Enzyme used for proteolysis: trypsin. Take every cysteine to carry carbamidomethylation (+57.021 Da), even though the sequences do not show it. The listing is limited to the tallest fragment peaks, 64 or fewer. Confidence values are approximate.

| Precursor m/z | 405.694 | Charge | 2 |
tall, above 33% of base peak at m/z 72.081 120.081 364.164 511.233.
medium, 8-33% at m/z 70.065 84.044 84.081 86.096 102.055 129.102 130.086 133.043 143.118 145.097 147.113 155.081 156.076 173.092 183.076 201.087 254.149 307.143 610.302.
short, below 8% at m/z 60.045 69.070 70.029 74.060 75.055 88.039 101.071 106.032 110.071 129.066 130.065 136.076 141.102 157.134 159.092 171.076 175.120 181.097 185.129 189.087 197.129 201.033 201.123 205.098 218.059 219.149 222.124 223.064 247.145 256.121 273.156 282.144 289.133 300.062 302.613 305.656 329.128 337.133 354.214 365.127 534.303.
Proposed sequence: EAVFGCK
Conf.: confident, 99%
Mods: only the fixed ones; Chemical formula: C35H55N9O11S; Calculated monoisotopic mass: 809.3742 Da; Explained intensity: 69%; Cleavages seen: 5 of 6; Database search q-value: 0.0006; Precursor neutral mass: 809.373 Da; Residues whose order the peaks leave open: E1-A2
Matched peaks: Imm-V (72.081), y4 (511.233), Imm-F (120.081), y3 (364.164), y1-H2O (129.102), a2 (173.092), y1 (147.113), b2 (201.087), Imm-K-NH3 (84.081), y2 (307.143), b2-H2O (183.076), y5 (610.302), Imm-C(cam) (133.043), a1 (102.055), Imm-E-H2O (84.044), y1-NH3 (130.086), internal VF-CO (219.149), internal FGC (365.127), y4^2+ (256.121), internal GC (218.059), b3-H2O (282.144), y2-H2O (289.133), y5^2+ (305.656), internal VF (247.145), internal FG (205.098)